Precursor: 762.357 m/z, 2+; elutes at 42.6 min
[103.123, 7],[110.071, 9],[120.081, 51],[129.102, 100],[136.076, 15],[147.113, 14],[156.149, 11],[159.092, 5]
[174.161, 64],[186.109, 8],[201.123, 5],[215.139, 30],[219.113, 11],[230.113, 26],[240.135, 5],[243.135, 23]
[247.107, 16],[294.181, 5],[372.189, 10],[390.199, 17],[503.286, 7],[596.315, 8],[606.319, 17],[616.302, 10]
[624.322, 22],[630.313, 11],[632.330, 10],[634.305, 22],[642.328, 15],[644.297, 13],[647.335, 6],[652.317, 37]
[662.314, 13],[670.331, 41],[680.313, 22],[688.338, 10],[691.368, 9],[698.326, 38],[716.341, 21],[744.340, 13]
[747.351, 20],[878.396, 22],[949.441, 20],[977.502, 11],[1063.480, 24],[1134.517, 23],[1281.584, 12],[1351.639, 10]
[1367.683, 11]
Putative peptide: ELFANAMDEINEK
ID confidence: near certain, 99%
Runners-up: none in contention
Modified residues: none
Backbone bonds with an ion: 10 of 12
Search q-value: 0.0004
Neutral mass: 1522.699 Da
Stretches of unproven order: E1-L2, N11-E12
Interpreted peaks:
129.102 y1-H2O
120.081 Imm-F
215.139 a2
1063.480 y9
243.135 b2
1134.517 b10
878.396 y7
949.441 y8
747.351 y6
390.199 b3
147.113 y1
1281.584 y11
372.189 b3-H2O
632.330 y5
503.286 y4

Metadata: enzyme=trypsin.